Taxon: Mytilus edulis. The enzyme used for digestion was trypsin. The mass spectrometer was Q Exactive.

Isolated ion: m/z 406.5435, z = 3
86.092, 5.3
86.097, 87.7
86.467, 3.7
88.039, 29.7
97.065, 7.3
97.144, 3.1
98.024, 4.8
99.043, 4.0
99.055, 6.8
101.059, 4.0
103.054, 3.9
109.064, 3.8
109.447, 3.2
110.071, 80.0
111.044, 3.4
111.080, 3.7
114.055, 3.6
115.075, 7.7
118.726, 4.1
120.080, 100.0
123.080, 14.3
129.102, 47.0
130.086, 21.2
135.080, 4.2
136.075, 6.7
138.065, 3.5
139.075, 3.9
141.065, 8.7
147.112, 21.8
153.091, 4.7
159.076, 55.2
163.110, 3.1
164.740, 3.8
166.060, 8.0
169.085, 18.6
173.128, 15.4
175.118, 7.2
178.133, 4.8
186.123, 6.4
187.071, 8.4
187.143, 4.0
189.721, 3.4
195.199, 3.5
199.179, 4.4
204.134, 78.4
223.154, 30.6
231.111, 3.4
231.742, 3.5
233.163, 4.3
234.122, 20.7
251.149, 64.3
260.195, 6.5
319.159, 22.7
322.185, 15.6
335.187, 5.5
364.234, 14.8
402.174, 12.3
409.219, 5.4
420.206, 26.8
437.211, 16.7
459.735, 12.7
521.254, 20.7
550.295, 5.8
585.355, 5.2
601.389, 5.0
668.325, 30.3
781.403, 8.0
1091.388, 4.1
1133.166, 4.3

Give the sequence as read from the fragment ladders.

Neutral mass 1216.609 Da (precursor m/z 406.5435, 3+).

The y ions, taken from the C-terminus, build up from water plus a proton (19.018):
y1 147.112: +128.094 = K
y2 204.134: +57.022 = G
y3 319.159: +115.025 = D
y4 420.206: +101.047 = T
y5 521.254: +101.048 = T
y6 668.325: +147.071 = F
y7 781.403: +113.078 = L/I
MH+ - last y ion: 436.21 = an open gap

We read the b series from the N-terminus, starting from a proton (1.007):
b? 187.071: +186.064 = a gap (could be W, or A + D, or E + G, in either order)
b? 437.211: +250.140 = a gap (could be H + L/I, in either order)
b? 550.295: +113.084 = L/I

The steps fix <186.064><250.140>LFTTDGK, where a mass stands for residues that they leave open. Mass does not tell L from I, so L stands for either.

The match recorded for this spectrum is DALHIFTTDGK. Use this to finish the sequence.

DA accounts for the 186.064 gap (calc. 186.064).
LH accounts for the 250.140 gap (calc. 250.143).
The peptide's calculated mass is 1216.609 Da.

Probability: 0.99
Fragment annotation: 147.112 [y(1) +K], 204.134 [y(2) +G], 319.159 [y(3) +D], 420.206 [y(4) +T], 521.254 [y(5) +T], 668.325 [y(6) +F], 781.403 [y(7) +I], 459.735 [y(8)(2+) +H], 187.071 [b(2) +DA], 437.211 [b(4) +LH], 550.295 [b(5) +I], 129.102 [y(1)-18], 130.086 [y(1)-17], 186.123 [y(2)-18], 88.039 [a(1)], 159.076 [a(2)], 409.219 [a(4)], 223.154 [int. LH-28], 251.149 [int. LH], 322.185 [int. ALH], 364.234 [int. LHI], 86.097 [L/I immonium], 110.071 [H immonium], 120.080 [F immonium]